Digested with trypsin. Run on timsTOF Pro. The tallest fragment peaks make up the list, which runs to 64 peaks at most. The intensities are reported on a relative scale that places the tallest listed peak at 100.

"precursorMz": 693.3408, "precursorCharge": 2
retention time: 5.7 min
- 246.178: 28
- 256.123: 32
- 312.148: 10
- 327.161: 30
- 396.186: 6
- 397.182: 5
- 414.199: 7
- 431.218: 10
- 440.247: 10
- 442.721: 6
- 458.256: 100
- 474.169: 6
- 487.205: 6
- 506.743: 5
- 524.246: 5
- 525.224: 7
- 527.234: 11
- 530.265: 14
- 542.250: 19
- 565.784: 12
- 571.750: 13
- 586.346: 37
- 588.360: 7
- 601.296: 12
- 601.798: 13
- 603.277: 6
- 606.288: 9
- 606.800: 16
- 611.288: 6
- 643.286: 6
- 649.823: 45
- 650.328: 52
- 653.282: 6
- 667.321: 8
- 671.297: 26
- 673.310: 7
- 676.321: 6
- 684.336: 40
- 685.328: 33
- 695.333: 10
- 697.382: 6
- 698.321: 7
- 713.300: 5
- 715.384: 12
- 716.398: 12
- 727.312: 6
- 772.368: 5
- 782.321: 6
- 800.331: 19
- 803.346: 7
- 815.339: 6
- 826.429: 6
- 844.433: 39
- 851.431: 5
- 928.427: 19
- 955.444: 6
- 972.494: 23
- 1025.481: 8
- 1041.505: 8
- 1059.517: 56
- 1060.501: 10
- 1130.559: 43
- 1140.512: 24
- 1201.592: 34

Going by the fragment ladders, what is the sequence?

A precursor at m/z 693.3408 with charge 2+ means a neutral mass of 1384.667 Da.

y series, read from the C-terminus, beginning at water plus a proton (19.018):
y2 246.178: +227.160 = perhaps K + V (order unknown)
y4 458.256: +212.078 = perhaps D + P (order unknown)
y5 586.346: +128.090 = K
y6 715.384: +129.038 = E
y7 844.433: +129.049 = E
y8 972.494: +128.061 = Q
y9 1059.517: +87.023 = S
y10 1130.559: +71.042 = A
y11 1201.592: +71.033 = A
How far from the last y ion to MH+? 184.08 = perhaps P + S (order unknown)

b-ion series, N-terminus onward, starting at 1.007 (a proton):
b ion 256.123: +255.116 = a stretch that the mass alone does not identify
b ion 327.161: +71.038 = A
b ion 414.199: +87.038 = S
b ion 542.250: +128.051 = Q
b ion 671.297: +129.047 = E
b ion 800.331: +129.034 = E
b ion 928.427: +128.096 = K
b ion 1025.481: +97.054 = P
b ion 1140.512: +115.031 = D
From the last b ion up to MH+ less water: 227.15 = perhaps A + R, or K + V (order unknown)

What the steps support is <gap 184.08>AASQEEKPD<gap 227.160>; they leave the rest open.

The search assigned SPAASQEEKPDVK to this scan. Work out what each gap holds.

SP weighs 184.085, for the gap of 184.08.
VK weighs 227.163, for the gap of 227.160.
Whole peptide: calculated 1384.683 Da, measured 1384.667.

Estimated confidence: 0.99
Labelled peaks:
ion	m/z
y2	246.178
b3	256.123
b4	327.161
b5-H2O	396.186
b5	414.199
y4-H2O	440.247
y4	458.256
b6-H2O	524.246
b6-NH3	525.224
y9(2+)	530.265
b6	542.250
y10(2+)	565.784
y5	586.346
y11(2+)	601.296
y11(2+)+i	601.798
b12-H2O(2+)	611.288
y12(2+)	649.823
y12(2+)+i	650.328
b7-H2O	653.282
b7	671.297
parent-H2O(2+)	684.336
y6-H2O	697.382
y6	715.384
b8-H2O	782.321
b8	800.331
y7-H2O	826.429
y7	844.433
b9	928.427
y8-NH3	955.444
y8	972.494
b10	1025.481
y9-H2O	1041.505
y9	1059.517
y10	1130.559
b11	1140.512
y11	1201.592